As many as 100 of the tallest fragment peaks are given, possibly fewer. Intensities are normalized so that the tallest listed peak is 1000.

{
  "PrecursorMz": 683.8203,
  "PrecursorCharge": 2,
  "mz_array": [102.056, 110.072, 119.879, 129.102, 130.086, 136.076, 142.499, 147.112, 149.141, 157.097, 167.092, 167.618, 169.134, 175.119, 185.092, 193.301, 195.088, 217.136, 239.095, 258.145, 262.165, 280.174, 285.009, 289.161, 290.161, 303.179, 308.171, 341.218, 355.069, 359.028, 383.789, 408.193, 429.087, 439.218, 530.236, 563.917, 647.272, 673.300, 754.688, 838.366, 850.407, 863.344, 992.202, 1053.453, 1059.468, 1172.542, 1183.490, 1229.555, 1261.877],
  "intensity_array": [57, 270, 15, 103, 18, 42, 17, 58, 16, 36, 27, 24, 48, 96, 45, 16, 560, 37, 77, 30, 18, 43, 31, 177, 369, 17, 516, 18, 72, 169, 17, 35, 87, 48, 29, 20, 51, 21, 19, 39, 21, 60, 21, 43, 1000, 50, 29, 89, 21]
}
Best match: HGIPVTDENDNR [0.99]
Theoretical neutral mass: 1365.6273 Da | Cleavages seen: 8 of 11 | Taxon: Danio rerio | Measured neutral mass: 1365.626 Da | Order taken from the database: P4-V5, E8-D10
Fragment annotation:
ion	m/z
y1	175.119
y2	289.161
y5	647.272
y7	863.344
y9	1059.468
y9^2	530.236
y10	1172.542
y11	1229.555
b2	195.088
b3	308.171
b6^2	303.179
b3-18	290.161
a2	167.092
a3	280.174
imm E	102.056
imm H	110.072

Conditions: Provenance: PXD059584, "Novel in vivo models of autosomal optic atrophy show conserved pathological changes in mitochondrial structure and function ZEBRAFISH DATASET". The biological material was derived from Danio rerio. Experimental condition: material: larval heads. The digest was prepared with trypsin. Measured on Q Exactive. Multiply charged fragments may be listed at their singly charged m/z, since the data were charge-deconvoluted.